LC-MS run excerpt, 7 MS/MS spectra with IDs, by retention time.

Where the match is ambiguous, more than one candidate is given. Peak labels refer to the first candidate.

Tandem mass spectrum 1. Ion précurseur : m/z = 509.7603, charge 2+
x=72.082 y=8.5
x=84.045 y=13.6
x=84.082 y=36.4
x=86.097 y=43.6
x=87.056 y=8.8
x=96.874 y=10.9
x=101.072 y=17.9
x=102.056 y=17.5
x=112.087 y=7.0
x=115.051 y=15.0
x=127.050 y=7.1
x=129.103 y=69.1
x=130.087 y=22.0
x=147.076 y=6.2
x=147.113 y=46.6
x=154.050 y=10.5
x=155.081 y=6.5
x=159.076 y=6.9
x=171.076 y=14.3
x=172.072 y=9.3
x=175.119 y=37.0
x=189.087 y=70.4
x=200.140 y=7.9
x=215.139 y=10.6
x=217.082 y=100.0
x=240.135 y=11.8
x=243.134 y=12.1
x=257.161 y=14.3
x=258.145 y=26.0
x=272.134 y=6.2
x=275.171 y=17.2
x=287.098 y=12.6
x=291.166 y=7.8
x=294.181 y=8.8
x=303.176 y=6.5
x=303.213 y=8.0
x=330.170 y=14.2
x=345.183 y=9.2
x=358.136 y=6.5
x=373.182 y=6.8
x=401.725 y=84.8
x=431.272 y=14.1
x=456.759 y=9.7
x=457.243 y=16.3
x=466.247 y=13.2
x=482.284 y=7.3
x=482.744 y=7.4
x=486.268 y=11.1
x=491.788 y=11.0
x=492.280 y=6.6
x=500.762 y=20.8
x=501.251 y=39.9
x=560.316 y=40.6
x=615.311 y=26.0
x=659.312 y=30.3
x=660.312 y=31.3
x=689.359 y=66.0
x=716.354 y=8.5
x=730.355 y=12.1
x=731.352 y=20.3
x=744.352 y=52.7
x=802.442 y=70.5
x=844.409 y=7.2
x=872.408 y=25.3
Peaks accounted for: 175.119 is y1 +R, 303.213 is y2 +K, 431.272 is y3 +Q, 560.316 is y4 +E, 689.359 is y5 +E, 345.183 is y5^2, 802.442 is y6 +L, 401.725 is y6^2, 466.247 is y7^2 +E, 217.082 is b2 +SE, 330.170 is b3 +L, 844.409 is b7, 457.243 is y7-H2O^2, 189.087 is a2, 500.762 is precursor-H2O^2, 501.251 is precursor-NH3^2, 215.139 is internal EL-CO, 243.134 is internal EL, 257.161 is internal QK, 84.045 is immonium E-H2O, 84.082 is immonium K-NH3, 86.097 is immonium L/I, 101.072 is immonium Q, 102.056 is immonium E, 112.087 is immonium R-NH3
Call: SELEEQKR, probability 0.95
PTMs: none; Calculated mass: 1017.5091 Da; Precursor mass error: -3.0 ppm

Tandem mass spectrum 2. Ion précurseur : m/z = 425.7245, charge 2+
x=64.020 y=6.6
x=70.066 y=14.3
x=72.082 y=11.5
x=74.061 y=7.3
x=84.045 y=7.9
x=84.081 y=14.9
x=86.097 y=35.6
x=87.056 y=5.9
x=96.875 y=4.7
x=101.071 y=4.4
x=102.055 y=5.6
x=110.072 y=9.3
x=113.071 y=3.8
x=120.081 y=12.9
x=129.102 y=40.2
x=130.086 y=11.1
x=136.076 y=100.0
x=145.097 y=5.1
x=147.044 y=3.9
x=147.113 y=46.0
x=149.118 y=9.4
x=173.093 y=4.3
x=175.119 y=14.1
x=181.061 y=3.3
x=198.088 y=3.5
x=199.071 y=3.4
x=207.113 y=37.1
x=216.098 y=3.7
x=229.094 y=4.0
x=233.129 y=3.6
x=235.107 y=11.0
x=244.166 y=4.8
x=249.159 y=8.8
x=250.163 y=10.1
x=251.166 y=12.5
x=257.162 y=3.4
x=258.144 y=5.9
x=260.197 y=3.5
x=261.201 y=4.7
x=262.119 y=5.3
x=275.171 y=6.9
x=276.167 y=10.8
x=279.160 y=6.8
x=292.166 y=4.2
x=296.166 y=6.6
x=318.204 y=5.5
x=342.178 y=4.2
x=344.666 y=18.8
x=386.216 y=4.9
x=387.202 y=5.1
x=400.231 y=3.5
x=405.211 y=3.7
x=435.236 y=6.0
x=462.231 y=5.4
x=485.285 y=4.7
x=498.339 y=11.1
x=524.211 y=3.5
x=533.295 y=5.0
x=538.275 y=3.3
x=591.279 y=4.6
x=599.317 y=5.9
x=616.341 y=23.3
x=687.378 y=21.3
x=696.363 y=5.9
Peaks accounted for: 147.113 is y1 +K, 275.171 is y2 +Q, 616.341 is y5 +NNL, 687.378 is y6 +A, 235.107 is b2 +YA, 129.102 is y1-H2O, 130.086 is y1-NH3, 257.162 is y2-H2O, 258.144 is y2-NH3, 599.317 is y5-NH3, 207.113 is a2, 229.094 is internal NN, 342.178 is internal NNL, 84.045 is immonium Q-NH3, 84.081 is immonium K-NH3, 86.097 is immonium L/I, 87.056 is immonium N, 101.071 is immonium Q, 136.076 is immonium Y
Call: YANNLQK, probability 0.95
PTMs: none; Calculated mass: 849.4345 Da; Precursor mass error: -0.0 ppm

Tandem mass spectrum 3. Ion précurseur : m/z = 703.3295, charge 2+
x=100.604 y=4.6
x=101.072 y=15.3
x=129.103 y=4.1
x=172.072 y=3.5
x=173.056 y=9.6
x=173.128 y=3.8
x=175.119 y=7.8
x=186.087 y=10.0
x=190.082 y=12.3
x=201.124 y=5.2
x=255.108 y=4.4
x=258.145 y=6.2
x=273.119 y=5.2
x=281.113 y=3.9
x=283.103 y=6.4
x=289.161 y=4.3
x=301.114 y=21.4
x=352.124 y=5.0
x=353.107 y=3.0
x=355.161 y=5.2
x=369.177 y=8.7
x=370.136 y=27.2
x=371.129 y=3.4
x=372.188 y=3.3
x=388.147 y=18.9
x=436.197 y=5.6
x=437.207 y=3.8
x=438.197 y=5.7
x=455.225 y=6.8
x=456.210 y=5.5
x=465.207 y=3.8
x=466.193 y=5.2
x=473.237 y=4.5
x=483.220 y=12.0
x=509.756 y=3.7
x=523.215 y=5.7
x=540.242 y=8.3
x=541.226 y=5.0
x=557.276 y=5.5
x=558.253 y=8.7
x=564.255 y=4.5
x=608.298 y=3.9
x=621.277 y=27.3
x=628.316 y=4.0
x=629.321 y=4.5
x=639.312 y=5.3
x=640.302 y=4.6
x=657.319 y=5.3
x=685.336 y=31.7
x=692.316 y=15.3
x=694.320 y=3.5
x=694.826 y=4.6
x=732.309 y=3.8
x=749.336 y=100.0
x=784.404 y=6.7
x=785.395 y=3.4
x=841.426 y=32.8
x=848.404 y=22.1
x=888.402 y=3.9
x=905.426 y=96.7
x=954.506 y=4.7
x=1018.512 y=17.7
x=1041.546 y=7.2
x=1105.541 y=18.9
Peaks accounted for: 175.119 is y1 +R, 289.161 is y2 +N, 436.197 is y3 +M[+15.9949], 564.255 is y4 +Q, 621.277 is y5 +G, 692.316 is y6 +A, 749.336 is y7 +G, 848.404 is y8 +V, 905.426 is y9 +G, 1018.512 is y10 +L, 509.756 is y10^2, 1105.541 is y11 +S, 173.056 is b2 +DG, 301.114 is b3 +Q, 388.147 is b4 +S, 558.253 is b6 +LG, 657.319 is b7 +V, 557.276 is y5-CH4SO, 628.316 is y6-CH4SO, 685.336 is y7-CH4SO, 732.309 is y7-NH3, 784.404 is y8-CH4SO, 841.426 is y9-CH4SO, 888.402 is y9-NH3, 954.506 is y10-CH4SO, 1041.546 is y11-CH4SO, 608.298 is y12-H2O^2, 283.103 is b3-H2O, 370.136 is b4-H2O, 483.220 is b5-H2O, 540.242 is b6-H2O, 541.226 is b6-NH3, 639.312 is b7-H2O, 273.119 is a3, 629.321 is a7, 694.320 is precursor-H2O^2, 173.128 is internal SL-CO, 186.087 is internal GQ, 201.124 is internal SL, 258.145 is internal SLG, 101.072 is immonium Q, 694.826 is precursor-H2O^2 isotope
Call: DGQSLGVGAGQM[+15.9949]NR, probability 0.99
PTMs: oxidation on M12; Calculated mass: 1404.6416 Da; Precursor mass error: +2.0 ppm

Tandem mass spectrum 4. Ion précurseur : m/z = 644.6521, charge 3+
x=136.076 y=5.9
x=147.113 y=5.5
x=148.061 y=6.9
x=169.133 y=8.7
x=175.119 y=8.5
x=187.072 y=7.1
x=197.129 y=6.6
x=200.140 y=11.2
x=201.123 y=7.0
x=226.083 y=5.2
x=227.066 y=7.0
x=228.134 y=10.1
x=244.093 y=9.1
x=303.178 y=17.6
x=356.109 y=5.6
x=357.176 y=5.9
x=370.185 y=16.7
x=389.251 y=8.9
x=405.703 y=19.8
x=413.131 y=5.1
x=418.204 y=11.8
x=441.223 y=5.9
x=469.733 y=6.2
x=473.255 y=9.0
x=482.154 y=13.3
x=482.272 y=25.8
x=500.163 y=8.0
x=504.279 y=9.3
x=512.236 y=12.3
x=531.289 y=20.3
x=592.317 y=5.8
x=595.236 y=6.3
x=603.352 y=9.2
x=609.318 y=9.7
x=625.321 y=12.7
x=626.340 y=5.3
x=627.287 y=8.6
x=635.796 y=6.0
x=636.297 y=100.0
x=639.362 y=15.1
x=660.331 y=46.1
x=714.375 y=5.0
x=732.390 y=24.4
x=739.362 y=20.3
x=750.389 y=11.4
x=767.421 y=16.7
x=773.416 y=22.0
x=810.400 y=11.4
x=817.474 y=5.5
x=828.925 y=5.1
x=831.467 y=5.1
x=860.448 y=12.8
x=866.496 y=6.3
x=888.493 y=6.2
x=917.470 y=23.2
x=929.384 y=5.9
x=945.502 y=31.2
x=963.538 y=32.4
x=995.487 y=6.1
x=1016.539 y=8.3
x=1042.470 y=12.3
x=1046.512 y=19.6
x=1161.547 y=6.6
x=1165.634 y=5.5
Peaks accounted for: 147.113 is y1 +K, 639.362 is y6, 767.421 is y7 +Q, 866.496 is y8 +V, 963.538 is y9 +P, 482.272 is y9^2, 1165.634 is y11 +TT, 828.925 is y16^2, 200.140 is y2-H2O, 201.123 is y2-NH3, 750.389 is y7-NH3
Call: GSMTM[+15.9949]GSVTTPVQGNLHAK, probability 0.85
PTMs: oxidation on M5; Calculated mass: 1930.9241 Da; Precursor mass error: +5.4 ppm
Likely co-fragmented peptide: QDEGSIELDGAR [z=2] - 175.119 is y1, 244.093 is b2, 303.178 is y3, 418.204 is y4, 531.289 is y5, 660.331 is y6, 773.416 is y7, 860.448 is y8, 917.470 is y9, 1046.512 is y10, 1161.547 is y11

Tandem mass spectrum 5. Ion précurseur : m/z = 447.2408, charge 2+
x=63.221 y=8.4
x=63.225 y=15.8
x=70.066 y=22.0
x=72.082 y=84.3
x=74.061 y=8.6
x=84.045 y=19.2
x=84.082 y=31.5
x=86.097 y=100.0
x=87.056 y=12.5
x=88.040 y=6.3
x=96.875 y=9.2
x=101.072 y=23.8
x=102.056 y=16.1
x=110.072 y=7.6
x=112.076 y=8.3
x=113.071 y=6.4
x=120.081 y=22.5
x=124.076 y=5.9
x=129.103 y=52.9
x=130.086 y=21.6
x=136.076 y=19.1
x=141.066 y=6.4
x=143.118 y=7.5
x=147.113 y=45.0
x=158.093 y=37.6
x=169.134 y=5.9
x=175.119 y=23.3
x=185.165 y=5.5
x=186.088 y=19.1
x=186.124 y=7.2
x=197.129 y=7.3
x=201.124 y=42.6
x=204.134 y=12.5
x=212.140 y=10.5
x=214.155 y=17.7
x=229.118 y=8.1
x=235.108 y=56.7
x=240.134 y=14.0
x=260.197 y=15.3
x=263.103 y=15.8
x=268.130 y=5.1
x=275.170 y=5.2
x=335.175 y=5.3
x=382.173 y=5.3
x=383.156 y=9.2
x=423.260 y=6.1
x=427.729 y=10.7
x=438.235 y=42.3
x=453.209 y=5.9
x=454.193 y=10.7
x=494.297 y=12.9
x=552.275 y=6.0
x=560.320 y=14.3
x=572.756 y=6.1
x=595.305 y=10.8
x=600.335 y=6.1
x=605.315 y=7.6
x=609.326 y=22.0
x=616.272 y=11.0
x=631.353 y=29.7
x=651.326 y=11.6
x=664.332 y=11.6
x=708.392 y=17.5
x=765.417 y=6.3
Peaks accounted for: 147.113 is y1 +K, 260.197 is y2 +I, 423.260 is y3 +Y, 494.297 is y4 +A, 609.326 is y5 +D, 708.392 is y6 +V, 765.417 is y7 +G, 186.088 is b2 +QG, 129.103 is y1-H2O, 130.086 is y1-NH3, 268.130 is b3-NH3, 382.173 is b4-H2O, 383.156 is b4-NH3, 453.209 is b5-H2O, 454.193 is b5-NH3, 616.272 is b6-H2O, 101.072 is a1, 158.093 is a2, 438.235 is precursor-H2O^2, 235.108 is internal AY, 72.082 is immonium V, 84.045 is immonium Q-NH3, 84.082 is immonium K-NH3, 86.097 is immonium L/I, 88.040 is immonium D, 136.076 is immonium Y
Call: QGVDAYIK, probability 0.99
PTMs: none; Calculated mass: 892.4654 Da; Precursor mass error: +1.8 ppm

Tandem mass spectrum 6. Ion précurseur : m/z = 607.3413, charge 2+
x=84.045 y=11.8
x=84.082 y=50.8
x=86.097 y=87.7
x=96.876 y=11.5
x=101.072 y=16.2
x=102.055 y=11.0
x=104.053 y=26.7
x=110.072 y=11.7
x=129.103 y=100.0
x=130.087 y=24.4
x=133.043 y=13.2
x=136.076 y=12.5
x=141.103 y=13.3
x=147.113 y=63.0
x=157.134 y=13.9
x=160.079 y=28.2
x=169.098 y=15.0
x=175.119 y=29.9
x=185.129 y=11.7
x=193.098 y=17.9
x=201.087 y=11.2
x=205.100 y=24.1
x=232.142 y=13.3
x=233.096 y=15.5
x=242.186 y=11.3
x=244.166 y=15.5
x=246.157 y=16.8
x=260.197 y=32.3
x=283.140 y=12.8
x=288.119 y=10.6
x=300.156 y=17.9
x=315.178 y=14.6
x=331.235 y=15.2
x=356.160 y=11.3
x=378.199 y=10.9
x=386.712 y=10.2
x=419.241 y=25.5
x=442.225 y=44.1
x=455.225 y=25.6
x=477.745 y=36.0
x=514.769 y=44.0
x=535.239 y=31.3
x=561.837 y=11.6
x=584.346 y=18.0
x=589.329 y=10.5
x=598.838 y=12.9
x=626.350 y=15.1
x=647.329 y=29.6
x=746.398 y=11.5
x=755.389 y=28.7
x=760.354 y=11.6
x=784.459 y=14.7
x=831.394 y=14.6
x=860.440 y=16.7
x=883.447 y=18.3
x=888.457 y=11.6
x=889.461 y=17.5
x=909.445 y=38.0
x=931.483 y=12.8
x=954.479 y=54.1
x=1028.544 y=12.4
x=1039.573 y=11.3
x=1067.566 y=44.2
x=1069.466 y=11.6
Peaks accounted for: 147.113 is y1 +K, 260.197 is y2 +L, 331.235 is y3 +A, 784.459 is y7, 626.350 is b5, 755.389 is b6 +E, 378.199 is b6^2, 883.447 is b7 +Q, 442.225 is b7^2, 954.479 is b8 +A, 477.745 is b8^2, 1067.566 is b9 +L, 129.103 is y1-H2O, 130.087 is y1-NH3, 242.186 is y2-H2O, 133.043 is a1, 1039.573 is a9, 84.045 is immonium E-H2O, 84.082 is immonium K-NH3, 86.097 is immonium L/I, 101.072 is immonium Q, 102.055 is immonium E
Call: C[+57.0215]RIPVEQALK, probability 0.99
PTMs: carbamidomethylation on C1; Calculated mass: 1212.6649 Da; Precursor mass error: +2.6 ppm

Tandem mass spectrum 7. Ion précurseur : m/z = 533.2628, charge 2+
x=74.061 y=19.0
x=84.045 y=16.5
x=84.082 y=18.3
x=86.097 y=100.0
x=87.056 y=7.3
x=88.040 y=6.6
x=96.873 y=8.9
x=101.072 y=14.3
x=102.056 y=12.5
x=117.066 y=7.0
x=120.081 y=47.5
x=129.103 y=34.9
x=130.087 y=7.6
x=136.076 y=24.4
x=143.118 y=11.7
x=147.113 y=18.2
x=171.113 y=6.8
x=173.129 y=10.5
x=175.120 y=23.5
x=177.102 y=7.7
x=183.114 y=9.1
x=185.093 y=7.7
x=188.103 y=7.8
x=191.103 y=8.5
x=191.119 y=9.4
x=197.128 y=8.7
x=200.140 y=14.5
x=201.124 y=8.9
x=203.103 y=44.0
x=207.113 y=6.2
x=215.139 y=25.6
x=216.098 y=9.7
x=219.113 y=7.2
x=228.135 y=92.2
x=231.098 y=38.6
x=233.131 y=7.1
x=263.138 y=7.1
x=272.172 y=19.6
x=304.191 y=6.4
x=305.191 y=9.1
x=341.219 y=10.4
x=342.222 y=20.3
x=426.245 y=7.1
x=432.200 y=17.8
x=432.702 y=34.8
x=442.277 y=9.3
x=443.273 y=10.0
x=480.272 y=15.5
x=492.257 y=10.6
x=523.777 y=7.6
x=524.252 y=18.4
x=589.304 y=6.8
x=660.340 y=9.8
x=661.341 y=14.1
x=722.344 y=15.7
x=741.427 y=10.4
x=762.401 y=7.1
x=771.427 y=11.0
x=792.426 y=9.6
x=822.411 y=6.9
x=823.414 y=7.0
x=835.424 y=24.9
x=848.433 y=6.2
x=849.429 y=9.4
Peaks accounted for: 147.113 is y1 +K, 722.344 is y6, 835.424 is y7 +L, 231.098 is b2 +TE, 129.103 is y1-H2O, 130.087 is y1-NH3, 771.427 is y7-CH4SO, 74.061 is a1, 203.103 is a2, 524.252 is precursor-H2O^2, 84.045 is immonium E-H2O, 84.082 is immonium K-NH3, 86.097 is immonium L/I, 88.040 is immonium D, 102.056 is immonium E
Call: TELADM[+15.9949]LEK, probability 0.90
PTMs: oxidation on M6; Calculated mass: 1064.5060 Da; Precursor mass error: +4.8 ppm

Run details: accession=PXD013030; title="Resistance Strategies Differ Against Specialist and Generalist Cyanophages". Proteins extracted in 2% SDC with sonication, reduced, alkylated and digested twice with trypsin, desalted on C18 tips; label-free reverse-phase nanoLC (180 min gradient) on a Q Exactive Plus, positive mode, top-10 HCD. Conditions of this sample: organism: Synechococcus; treatment: cyanophage infection. The peptides result from digestion with trypsin. Fragmentation type: HCD.